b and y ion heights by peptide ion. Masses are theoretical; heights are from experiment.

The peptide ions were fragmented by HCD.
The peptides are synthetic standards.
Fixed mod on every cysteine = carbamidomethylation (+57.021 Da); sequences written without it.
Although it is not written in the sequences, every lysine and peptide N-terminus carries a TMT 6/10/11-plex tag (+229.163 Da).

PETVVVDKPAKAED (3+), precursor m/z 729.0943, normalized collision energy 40
{456.27, 559} b_2
{557.31, 500} b_3
{608.87, 999} y_7^2
{656.38, 569} b_4
{663.91, 250} b_8^2
{666.38, 80} y_8^2
{691.38, 140} y_4
{755.45, 559} b_5
{762.42, 120} y_5
{765.45, 230} y_10^2
{814.98, 120} y_11^2
{854.52, 240} b_6
{859.47, 859} y_6
{969.55, 609} b_7
{1216.73, 80} y_7
{1430.83, 100} y_9

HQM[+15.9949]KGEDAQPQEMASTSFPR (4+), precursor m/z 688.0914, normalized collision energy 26
{272.17, 29} y_2
{419.24, 59} y_3
{434.23, 29} b_7^3
{457.91, 59} b_8^3
{500.59, 323} b_9^3
{506.27, 88} y_4
{575.63, 176} b_11^3
{607.32, 88} y_5
{618.65, 500} b_12^3
{625.80, 353} y_11^2
{650.84, 88} b_7^2
{662.33, 147} b_13^3
{686.00, 147} b_14^3
{686.36, 176} b_8^2
{694.35, 264} y_6
{715.02, 29} b_15^3
{750.39, 999} b_9^2
{765.39, 235} y_7
{862.94, 88} b_11^2
{896.43, 118} y_8
{927.46, 118} b_12^2
{1025.47, 147} y_9
{1250.58, 59} y_11

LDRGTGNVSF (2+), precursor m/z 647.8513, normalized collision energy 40
{166.09, 500} y_1
{253.12, 380} y_2
{343.25, 109} b_1
{386.73, 22} b_5^2
{415.24, 87} b_6^2
{472.26, 999} b_7^2
{521.80, 195} b_8^2
{565.31, 185} b_9^2
{614.38, 33} b_3
{829.47, 43} b_6
{837.42, 152} y_8
{943.52, 239} b_7
{952.45, 33} y_9
{1042.58, 22} b_8